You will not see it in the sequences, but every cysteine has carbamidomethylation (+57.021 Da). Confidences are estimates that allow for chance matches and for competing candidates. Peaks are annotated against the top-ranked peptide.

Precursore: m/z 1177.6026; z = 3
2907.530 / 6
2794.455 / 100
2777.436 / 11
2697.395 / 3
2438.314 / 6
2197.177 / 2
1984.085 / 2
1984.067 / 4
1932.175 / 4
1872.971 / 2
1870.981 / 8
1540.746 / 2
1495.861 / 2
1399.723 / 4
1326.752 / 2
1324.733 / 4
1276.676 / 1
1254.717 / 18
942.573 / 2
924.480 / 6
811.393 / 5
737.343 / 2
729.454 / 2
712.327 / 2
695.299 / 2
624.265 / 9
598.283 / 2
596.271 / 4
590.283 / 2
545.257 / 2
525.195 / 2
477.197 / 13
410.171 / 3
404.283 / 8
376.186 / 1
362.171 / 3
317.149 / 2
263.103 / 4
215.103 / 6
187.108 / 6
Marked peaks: a2 187.108, b2 215.103, internal FD 263.103, b3 362.171, internal DFI 376.186, internal FDF 410.171, b4 477.197, a5 596.271, internal PGSDQL 598.283, b5 624.265, y7 729.454, y9 942.573, y12 1254.717, y15 1495.861, y18 1870.981, y19 1984.067, y21 2197.177, y23 2438.314, y26 2697.395, y27-NH3 2777.436, y27 2794.455, y28 2907.530
First choice: DVFDFIPGSDQLNVISCQGLAPSQGRP[+15.9949]GLSLVK
Confidence: doubtful
Observed mass: 3529.786 Da

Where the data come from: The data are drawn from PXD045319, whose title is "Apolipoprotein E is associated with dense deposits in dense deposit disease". This one is from Homo sapiens. Experimental condition: material: laser-microdissected glomeruli (FFPE kidney biopsy); clinical group: dense deposit disease. Cleaved with trypsin.